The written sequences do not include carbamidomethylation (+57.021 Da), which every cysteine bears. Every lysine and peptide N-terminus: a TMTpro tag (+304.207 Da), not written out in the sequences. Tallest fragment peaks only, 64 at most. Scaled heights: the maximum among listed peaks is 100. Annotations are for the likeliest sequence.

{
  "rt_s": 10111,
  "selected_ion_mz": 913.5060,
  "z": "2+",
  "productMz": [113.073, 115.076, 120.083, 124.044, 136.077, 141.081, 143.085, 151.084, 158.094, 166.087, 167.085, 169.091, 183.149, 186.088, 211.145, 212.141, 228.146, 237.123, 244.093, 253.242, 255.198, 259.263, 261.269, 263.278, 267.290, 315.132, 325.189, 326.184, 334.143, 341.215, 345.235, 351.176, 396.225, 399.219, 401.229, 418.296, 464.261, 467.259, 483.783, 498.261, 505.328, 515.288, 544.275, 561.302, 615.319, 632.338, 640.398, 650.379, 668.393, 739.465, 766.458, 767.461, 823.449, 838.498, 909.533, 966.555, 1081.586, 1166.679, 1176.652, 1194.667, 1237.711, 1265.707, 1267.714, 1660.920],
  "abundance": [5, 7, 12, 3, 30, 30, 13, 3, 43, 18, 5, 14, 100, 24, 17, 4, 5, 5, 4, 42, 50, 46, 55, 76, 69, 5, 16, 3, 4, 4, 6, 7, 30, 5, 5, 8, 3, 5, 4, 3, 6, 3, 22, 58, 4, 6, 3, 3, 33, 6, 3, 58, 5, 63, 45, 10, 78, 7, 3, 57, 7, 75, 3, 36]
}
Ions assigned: y1 166.087, y2 237.123, y5 561.302, y6 632.338, b1 418.296, b2 505.328, b3 668.393, b4 767.461, b5 838.498, b6 909.533, b7 966.555, b8 1081.586, b9 1194.667, b10 1265.707, b14 1660.920, y3-NH3 334.143, y5-NH3 544.275, y6-NH3 615.319, b3-H2O 650.379, b9-H2O 1176.652, a3 640.398, a4 739.465, a9 1166.679, a10 1237.711, int NA-CO 158.094, int PI-CO 183.149, int NA 186.088, int PI 211.145, int AGD 244.093, int AAGD 315.132, int PIN 325.189, int APIN 396.225, immonium F 120.083, immonium Y 136.077
Leading candidate: LSYVAAGDLAPINAF [0.99]
Mods: only the fixed ones
Calculated monoisotopic mass: 1824.9946 Da
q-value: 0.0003
Protein: Ubiquitin-like modifier-activating enzyme 1 (Uba1, G3IBG3)
Peptide ends: one end was not made by the enzyme
Residues the ladder does not order: P11-N13

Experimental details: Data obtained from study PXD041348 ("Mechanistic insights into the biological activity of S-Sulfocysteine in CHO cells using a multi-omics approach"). The origin of the sample is Cricetulus griseus. The sample: run type: fraction series; strain: CHO-K1 GS; material: cells; extract: tryptic peptides, high pH reversed-phase fraction; fraction: fraction 3. Enzyme: trypsin. The peptides were measured on timsTOF Pro.